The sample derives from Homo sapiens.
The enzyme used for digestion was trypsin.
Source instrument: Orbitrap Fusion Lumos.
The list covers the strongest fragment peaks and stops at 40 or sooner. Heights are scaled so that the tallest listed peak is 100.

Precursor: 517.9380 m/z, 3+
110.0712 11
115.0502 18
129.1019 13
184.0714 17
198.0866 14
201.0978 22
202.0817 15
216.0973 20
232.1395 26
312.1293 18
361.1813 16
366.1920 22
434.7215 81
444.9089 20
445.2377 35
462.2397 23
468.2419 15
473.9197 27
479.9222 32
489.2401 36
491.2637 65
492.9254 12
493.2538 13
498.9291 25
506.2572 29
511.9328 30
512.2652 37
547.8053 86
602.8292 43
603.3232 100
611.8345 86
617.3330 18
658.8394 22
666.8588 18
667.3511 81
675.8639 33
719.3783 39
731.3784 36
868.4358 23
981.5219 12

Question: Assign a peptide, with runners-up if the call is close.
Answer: GGSQQLLHNKQEGR
Probability correct: 0.99

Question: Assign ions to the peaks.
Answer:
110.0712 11 imm H
115.0502 18 b2+
129.1019 13 ?
184.0714 17 b3-H2O+
198.0866 14 int SQ-H2O
201.0978 22 ?
202.0817 15 b3+
216.0973 20 int SQ
232.1395 26 y2+
312.1293 18 b4-H2O+
361.1813 16 y3+
366.1920 22 y6++
434.7215 81 y7++
444.9089 20 ?
445.2377 35 ?
462.2397 23 ?
468.2419 15 b9++
473.9197 27 ?
479.9222 32 y12+++
489.2401 36 y4+
491.2637 65 y8++
492.9254 12 ?
493.2538 13 ?
498.9291 25 y13+++
506.2572 29 ?
511.9328 30 p-H2O+++
512.2652 37 p-NH3+++
547.8053 86 y9++
602.8292 43 y10-H2O++
603.3232 100 y10-NH3++
611.8345 86 y10++
617.3330 18 y5+
658.8394 22 ?
666.8588 18 y11-H2O++
667.3511 81 ?
675.8639 33 y11++
719.3783 39 y12++
731.3784 36 y6+
868.4358 23 y7+
981.5219 12 y8+